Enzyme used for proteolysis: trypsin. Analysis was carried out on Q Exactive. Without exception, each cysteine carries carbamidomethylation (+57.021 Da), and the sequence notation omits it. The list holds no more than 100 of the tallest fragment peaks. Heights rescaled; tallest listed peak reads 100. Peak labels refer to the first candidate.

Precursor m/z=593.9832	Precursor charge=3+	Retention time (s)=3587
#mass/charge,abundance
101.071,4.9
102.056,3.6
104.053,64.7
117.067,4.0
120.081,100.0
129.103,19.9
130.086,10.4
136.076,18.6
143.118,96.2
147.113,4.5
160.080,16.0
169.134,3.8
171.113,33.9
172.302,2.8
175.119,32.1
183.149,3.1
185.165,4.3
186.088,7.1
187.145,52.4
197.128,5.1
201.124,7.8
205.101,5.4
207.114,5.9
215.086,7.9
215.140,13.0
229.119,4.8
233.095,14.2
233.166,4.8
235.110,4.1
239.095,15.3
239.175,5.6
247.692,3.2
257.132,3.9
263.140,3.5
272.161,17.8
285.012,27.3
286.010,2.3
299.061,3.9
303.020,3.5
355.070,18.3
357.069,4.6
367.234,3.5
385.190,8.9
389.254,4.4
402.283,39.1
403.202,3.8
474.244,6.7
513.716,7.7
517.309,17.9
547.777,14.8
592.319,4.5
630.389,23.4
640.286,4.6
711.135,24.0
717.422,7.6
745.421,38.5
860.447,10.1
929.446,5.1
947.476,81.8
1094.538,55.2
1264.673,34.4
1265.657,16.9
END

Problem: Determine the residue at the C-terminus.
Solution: Arginine, i.e. R.

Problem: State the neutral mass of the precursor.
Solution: It comes to 1778.928 Da, via (m/z − 1.00728) × 3.

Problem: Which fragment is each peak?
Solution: {"175.119": "y1 +R", "402.283": "y3 +KV", "517.309": "y4 +D", "630.389": "y5 +I", "745.421": "y6 +D", "860.447": "y7 +D", "947.476": "y8 +S", "474.244": "y8^2", "1094.538": "y9 +F", "547.777": "y9^2", "171.113": "b2 +GL", "403.202": "b4 +MT", "385.190": "b4-H2O", "143.118": "a2", "187.145": "int. TI-CO", "197.128": "int. TI-H2O", "201.124": "int. DI-CO", "205.101": "int. MT-CO", "207.114": "int. FS-CO", "215.086": "int. MT-H2O", "215.140": "int. TI", "229.119": "int. DI", "233.095": "int. MT", "235.110": "int. FS", "272.161": "int. TIG", "104.053": "imm. M", "120.081": "imm. F"}

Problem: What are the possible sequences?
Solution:
* GLMTIGLFSDDIDKVR | 99%

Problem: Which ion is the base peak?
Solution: m/z 120.081 = imm. F; the immonium ion of phenylalanine.

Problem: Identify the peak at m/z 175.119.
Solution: m/z 175.119 is assigned as y1, that is, the last residue (R), charge 1+.

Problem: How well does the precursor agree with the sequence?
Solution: The m/z should be 593.9818 in theory, so the error is +2.3 ppm.

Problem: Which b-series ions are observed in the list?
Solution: b2 and b4.